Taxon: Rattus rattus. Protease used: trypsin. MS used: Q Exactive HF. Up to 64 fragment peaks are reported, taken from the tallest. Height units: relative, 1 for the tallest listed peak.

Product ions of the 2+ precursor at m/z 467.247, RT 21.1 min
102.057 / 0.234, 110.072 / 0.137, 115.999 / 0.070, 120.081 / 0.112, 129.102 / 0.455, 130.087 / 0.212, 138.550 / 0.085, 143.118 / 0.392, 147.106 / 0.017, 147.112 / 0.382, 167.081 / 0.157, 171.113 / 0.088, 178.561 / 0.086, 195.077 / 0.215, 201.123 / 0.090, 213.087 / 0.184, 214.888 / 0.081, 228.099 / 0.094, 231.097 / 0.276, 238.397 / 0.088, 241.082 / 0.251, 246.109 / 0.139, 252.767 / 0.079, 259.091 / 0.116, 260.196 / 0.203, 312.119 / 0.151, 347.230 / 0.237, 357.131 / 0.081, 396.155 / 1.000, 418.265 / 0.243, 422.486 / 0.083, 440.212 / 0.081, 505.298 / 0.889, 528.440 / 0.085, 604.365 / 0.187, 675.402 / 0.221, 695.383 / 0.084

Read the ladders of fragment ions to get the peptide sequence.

The uncharged mass of the precursor at m/z 467.247 (2+) is 932.479 Da.

y-ion series, C-terminus onward, starting at 19.018 (water plus a proton):
y1 147.112: +128.094 = K
y2 260.196: +113.084 = L/I
y3 347.230: +87.034 = S
y4 418.265: +71.035 = A
y5 505.298: +87.033 = S
y6 604.365: +99.067 = V
y7 675.402: +71.037 = A
Subtracting the last y ion from MH+: 258.08 = maybe E + E

These steps get as far as <258.08>AVSASLK, leaving the gaps open. Any L could be I.

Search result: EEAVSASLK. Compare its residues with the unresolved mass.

Gap 258.08 -> EE (258.085)
Its calculated mass is 932.481 Da, and the precursor gives 932.479.

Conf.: almost certain, 99%
What each peak is: 102.057: a1 | 129.102: y1-H2O | 130.087: y1-NH3 | 143.118: int. AV-CO | 147.112: y1 | 171.113: int. AV | 201.123: y4-NH3(2+) | 228.099: int. SAS-H2O | 231.097: a2 | 241.082: b2-H2O | 246.109: int. SAS | 259.091: b2 | 260.196: y2 | 312.119: b3-H2O | 347.230: y3 | 418.265: y4 | 505.298: y5 | 604.365: y6 | 675.402: y7